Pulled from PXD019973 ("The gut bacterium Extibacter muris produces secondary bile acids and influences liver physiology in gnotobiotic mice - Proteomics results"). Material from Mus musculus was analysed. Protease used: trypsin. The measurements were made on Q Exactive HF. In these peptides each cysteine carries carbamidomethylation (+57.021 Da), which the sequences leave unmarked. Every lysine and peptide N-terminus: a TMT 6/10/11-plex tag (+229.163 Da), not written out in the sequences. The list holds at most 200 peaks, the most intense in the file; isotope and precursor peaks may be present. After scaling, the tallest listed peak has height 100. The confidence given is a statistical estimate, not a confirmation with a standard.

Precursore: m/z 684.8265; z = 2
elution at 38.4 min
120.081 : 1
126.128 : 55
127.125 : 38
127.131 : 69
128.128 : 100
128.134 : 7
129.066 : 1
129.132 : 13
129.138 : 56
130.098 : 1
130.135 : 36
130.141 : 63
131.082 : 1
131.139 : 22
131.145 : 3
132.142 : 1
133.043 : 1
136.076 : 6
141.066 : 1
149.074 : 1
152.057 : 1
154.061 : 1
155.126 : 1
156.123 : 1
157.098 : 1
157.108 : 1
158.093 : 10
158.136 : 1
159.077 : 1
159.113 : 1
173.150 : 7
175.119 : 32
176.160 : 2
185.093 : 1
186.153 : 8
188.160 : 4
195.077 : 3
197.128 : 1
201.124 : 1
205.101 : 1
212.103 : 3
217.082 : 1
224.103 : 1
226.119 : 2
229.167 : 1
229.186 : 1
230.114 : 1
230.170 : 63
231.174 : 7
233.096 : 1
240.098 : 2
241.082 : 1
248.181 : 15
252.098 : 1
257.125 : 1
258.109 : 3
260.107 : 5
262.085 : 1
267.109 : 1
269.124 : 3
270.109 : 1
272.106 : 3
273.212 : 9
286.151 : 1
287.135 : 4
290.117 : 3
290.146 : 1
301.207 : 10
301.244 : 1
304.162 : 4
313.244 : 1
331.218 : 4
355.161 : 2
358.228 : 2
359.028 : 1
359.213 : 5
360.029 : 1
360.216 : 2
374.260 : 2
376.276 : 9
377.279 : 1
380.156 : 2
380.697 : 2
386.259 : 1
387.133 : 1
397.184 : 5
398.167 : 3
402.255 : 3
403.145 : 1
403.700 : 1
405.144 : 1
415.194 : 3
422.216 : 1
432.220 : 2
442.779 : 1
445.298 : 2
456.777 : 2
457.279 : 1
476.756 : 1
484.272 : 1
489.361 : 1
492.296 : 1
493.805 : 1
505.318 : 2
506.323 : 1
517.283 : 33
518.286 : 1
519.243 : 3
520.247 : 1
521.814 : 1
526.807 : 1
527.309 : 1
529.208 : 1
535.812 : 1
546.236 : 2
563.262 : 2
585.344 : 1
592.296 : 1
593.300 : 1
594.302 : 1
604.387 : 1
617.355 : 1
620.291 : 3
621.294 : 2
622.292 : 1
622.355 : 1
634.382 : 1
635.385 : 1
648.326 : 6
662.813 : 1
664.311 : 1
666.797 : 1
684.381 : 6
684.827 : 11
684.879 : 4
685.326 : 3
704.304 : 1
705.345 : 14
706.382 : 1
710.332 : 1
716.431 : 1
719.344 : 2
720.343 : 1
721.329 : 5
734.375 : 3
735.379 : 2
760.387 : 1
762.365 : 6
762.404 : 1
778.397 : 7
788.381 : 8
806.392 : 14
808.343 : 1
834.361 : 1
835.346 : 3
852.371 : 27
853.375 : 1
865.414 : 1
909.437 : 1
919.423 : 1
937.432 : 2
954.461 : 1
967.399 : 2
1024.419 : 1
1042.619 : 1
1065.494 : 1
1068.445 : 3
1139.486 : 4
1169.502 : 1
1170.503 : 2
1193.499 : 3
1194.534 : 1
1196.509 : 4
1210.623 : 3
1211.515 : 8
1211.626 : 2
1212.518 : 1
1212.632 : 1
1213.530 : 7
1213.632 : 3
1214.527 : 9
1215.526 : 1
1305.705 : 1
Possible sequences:
- ATDMGTMQER - 0.99
Calculated mass: 1367.6376 Da; Precursor error: +0.6 ppm; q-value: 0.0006; Termini: one end was not made by the enzyme
Marked peaks: 126.128 = reporter, 127.125 = reporter, 127.131 = reporter, 128.128 = reporter, 128.134 = reporter, 129.132 = reporter, 129.138 = reporter, 130.135 = reporter, 130.141 = reporter, 131.082 = internal-GT-CO, 131.139 = reporter, 131.145 = reporter, 132.142 = reporter M+1, 141.066 = internal-GT-H2O, 157.108 = y1-H2O, 158.093 = y1-NH3, 159.077 = internal-GT, 175.119 = y1, 205.101 = internal-TM-CO, 217.082 = internal-TD, 230.114 = internal-QE-CO, 230.170 = cleaved tag, 231.174 = cleaved tag M+1, 233.096 = internal-TM, 240.098 = internal-QE-H2O, 258.109 = internal-QE, 260.107 = internal-MQ, 272.106 = internal-MGT-H2O, 273.212 = a1, 286.151 = y2-H2O, 287.135 = y2-NH3, 290.117 = internal-MGT, 301.207 = b1, 304.162 = y2, 374.260 = a2, 402.255 = b2, 405.144 = internal-TDMG, 415.194 = y3-NH3, 432.220 = y3, 517.283 = b3, 518.286 = b3 M+1, 546.236 = y4-NH3, 563.262 = y4, 648.326 = b4, 664.311 = y5, 684.827 = precursor(2+), 685.326 = precursor(2+) M+1, 704.304 = y6-NH3, 705.345 = b5, 721.329 = y6, 778.397 = a6, 788.381 = b6-H2O, 806.392 = b6, 834.361 = y7-H2O, 835.346 = y7-NH3, 852.371 = y7, 853.375 = y7 M+1, 909.437 = a7, 919.423 = b7-H2O, 937.432 = b7, 967.399 = y8, 1065.494 = b8, 1068.445 = y9, 1194.534 = b9